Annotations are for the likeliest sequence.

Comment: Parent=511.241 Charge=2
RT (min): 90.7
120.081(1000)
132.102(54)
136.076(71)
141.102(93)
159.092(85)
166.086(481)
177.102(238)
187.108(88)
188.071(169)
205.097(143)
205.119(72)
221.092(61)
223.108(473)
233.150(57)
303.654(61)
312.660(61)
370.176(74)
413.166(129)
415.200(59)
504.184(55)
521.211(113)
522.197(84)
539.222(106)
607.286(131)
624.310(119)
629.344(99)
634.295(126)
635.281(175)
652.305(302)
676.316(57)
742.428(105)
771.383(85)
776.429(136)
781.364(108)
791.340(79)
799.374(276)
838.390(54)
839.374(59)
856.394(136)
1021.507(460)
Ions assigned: [(120.081, "imm. F"), (166.086, "y1"), (205.097, "y2-18"), (223.108, "y2"), (370.176, "y3"), (521.211, "b5-18"), (522.197, "b5-17"), (539.222, "b5"), (624.310, "a6"), (634.295, "b6-18"), (635.281, "b6-17"), (652.305, "b6"), (771.383, "a7"), (781.364, "b7-18"), (799.374, "b7"), (838.390, "b8-18"), (839.374, "b8-17"), (856.394, "b8")]
Candidate: QEHSGIFGF (confident)
Modified residues: none
Theoretical neutral mass: 1020.4665 Da
Matched intensity: 62%
Backbone bonds with an ion: 4 of 8
Protein: Guanylate kinase (GUK1, Q16774)
Species: Homo sapiens
Observed mass: 1020.467 Da

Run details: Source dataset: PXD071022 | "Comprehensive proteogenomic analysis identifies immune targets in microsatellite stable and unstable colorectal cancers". Source organism: Homo sapiens. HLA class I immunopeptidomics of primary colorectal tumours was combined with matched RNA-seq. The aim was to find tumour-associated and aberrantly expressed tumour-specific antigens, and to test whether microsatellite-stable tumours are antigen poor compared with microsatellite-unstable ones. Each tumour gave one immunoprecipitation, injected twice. Sample conditions: material: primary tumor tissue (sigmoid colon); clinical group: colon adenocarcinoma; extract: HLA class I peptides (W6/32 immunoprecipitation). The experiment did not involve protease digestion of the sample. The experiment used Orbitrap Ascend as its mass spectrometer.